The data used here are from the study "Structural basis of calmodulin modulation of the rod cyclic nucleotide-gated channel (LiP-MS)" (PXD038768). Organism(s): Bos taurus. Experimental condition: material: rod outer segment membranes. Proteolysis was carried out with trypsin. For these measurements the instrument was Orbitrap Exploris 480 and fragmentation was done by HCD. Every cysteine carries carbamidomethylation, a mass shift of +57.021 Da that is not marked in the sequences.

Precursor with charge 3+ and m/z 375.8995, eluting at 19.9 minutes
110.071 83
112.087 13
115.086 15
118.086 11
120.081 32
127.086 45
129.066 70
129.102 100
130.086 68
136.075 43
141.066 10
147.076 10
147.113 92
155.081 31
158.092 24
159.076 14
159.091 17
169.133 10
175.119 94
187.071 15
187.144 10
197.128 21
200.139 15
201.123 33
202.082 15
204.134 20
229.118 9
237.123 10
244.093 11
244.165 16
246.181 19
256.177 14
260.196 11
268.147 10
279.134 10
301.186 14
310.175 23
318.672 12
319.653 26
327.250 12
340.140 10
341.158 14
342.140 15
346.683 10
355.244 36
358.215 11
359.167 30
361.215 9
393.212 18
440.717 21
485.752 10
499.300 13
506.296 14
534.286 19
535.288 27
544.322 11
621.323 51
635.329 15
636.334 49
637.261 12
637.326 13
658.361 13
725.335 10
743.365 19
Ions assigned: 147.11 y1, 204.13 y2, 301.19 y3, 544.32 y5, 658.36 y6, 256.18 b2, 355.24 b3, 129.10 y1-H2O, 130.09 y1-NH3, 120.08 b2-NH3²⁺, 327.25 a3, 112.09 Imm-R-NH3
Best candidate: RVVLNSRPGK (prob. 0.99)
PTMs: none; Chemical formula: C48H88N18O13; Calculated monoisotopic mass: 1124.6778 Da; Precursor mass error: -1.0 ppm; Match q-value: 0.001; Measured neutral mass: 1124.677 Da; Peptide ends: one end was not made by the enzyme; Order not shown by the fragments: R1-V2, S6-R7